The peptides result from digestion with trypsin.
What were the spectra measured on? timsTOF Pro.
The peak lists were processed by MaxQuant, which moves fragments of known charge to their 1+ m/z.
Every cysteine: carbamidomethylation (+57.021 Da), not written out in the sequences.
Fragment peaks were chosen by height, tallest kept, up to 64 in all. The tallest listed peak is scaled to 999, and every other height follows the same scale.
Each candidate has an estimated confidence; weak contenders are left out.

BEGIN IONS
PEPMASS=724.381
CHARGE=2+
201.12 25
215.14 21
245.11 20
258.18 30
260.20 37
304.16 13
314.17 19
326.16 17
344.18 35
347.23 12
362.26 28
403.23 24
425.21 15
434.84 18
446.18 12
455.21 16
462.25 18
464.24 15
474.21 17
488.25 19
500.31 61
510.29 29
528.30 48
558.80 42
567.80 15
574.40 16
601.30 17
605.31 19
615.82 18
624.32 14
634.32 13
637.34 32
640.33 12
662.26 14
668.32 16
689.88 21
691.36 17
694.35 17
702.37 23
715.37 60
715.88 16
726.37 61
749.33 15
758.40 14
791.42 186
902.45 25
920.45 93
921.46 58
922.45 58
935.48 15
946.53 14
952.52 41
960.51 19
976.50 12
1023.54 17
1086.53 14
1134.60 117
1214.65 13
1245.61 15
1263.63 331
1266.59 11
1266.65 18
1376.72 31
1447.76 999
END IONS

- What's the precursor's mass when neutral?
  First m/z − 1.00728, then × 2: 1446.747 Da.

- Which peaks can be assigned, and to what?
  1447.76 = parent | 1263.63 = y10 | 791.42 = y7 | 1134.60 = y9 | 920.45 = y8 | 500.31 = a4 | 715.37 = parent-H2O++ | 528.30 = b4 | 558.80 = y9-H2O++ | 260.20 = y2 | 1376.72 = y11 | 510.29 = b4-H2O | 902.45 = y8-H2O | 314.17 = b3 | 462.25 = y4 | 567.80 = y9++ | 1245.61 = y10-H2O | 758.40 = b6 | 640.33 = b5-NH3 | 347.23 = y3

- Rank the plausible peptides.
  AIEK(hib)ETDLDSLK [high]